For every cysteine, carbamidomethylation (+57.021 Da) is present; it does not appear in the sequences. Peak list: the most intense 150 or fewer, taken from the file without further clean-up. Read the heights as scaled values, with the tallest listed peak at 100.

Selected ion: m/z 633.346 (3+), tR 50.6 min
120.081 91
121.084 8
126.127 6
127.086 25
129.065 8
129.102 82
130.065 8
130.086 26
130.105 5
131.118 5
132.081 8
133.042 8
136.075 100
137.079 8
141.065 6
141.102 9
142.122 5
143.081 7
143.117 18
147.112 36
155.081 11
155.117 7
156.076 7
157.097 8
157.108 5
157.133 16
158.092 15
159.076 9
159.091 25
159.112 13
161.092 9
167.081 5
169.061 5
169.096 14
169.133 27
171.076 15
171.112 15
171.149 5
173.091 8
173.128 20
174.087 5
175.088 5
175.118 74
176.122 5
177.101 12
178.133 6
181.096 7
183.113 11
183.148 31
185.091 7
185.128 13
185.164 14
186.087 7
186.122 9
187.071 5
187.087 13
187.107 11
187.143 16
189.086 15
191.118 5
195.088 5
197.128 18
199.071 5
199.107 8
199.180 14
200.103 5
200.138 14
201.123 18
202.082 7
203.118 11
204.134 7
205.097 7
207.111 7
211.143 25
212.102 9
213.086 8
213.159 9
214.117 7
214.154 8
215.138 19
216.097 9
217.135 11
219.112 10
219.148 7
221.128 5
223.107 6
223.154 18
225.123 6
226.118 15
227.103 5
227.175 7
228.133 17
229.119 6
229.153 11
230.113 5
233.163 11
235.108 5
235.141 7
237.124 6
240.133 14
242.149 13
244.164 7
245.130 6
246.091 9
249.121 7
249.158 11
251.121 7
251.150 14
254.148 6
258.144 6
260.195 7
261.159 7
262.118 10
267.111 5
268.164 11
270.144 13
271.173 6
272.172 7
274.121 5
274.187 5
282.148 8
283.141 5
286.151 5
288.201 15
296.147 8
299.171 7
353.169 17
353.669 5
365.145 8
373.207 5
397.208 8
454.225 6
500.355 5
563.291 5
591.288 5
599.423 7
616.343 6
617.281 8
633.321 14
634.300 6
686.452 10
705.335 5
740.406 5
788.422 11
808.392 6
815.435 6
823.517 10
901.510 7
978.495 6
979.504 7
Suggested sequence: IPGEGHNLQEHSIVLVR
Estimated probability: 0.80
Next best: anything else (confidence 0.20)
Neutral mass: 1897.016 Da
Annotated peaks: y1 +R = 175.12, y2 +V = 274.19, y5 +IVL = 599.42, y6 +S = 686.45, y7 +H = 823.52, b2 +IP = 211.14, b3 +G = 268.16, b4 +E = 397.21, b5 +G = 454.23, b6 +H = 591.29, b6++ = 296.15, b7 +N = 705.34, b7++ = 353.17, y1-H2O = 157.11, y1-NH3 = 158.09, a2 = 183.15, a6 = 563.29, y1 isotope = 176.12, b7++ isotope = 353.67

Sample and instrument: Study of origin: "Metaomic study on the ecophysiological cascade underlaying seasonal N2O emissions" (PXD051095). Conditions of this sample: organism: wastewater treatment plant microbial community; extract: total protein, tryptic peptides. Proteins were subjected to digestion with trypsin. Fragmentation: HCD; instrument: Q Exactive Plus.